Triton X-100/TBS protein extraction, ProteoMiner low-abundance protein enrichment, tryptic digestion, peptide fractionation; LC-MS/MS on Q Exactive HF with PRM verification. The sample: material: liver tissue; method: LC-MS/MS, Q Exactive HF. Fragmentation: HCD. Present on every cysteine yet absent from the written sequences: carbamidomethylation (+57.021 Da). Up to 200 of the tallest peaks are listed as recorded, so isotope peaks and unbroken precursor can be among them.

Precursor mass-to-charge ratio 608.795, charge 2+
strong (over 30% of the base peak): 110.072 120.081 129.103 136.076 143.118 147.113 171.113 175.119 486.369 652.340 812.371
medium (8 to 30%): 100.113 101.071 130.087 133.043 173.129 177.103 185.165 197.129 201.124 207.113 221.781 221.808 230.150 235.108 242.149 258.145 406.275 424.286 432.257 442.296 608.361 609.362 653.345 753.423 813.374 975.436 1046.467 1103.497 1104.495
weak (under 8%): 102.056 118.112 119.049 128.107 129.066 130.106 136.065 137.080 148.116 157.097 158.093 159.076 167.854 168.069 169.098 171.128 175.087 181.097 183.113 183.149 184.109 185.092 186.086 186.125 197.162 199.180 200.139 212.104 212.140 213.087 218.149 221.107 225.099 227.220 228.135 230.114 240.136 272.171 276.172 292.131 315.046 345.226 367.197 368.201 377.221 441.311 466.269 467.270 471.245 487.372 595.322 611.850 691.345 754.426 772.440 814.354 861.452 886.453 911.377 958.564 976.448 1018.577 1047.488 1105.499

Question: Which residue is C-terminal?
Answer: Arginine, written R.

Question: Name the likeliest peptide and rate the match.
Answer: LGAYCGYSAVR (prob. 0.99)

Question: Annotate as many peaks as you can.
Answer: immonium C(cam) (133.043) | immonium Y (136.076) | immonium Y 13C (137.080) | a2 (143.118) | y1-NH3 (158.093) | b2 (171.113) | y1 (175.119) | internal SAV-H2O (240.136) | b3 (242.149) | internal SAV (258.145) | internal GAY (292.131) | y3 (345.226) | y4 (432.257) | y5 (595.322) | y6 (652.340) | y6 13C (653.345) | y7 (812.371) | y7 13C (813.374) | y8 (975.436) | y9 (1046.467) | y10 (1103.497) | y10 13C (1104.495) | y10 13C2 (1105.499)

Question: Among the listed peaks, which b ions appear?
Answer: b2 and b3.

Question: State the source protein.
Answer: Catechol O-methyltransferase (COMT, P21964), residues 115 to 125.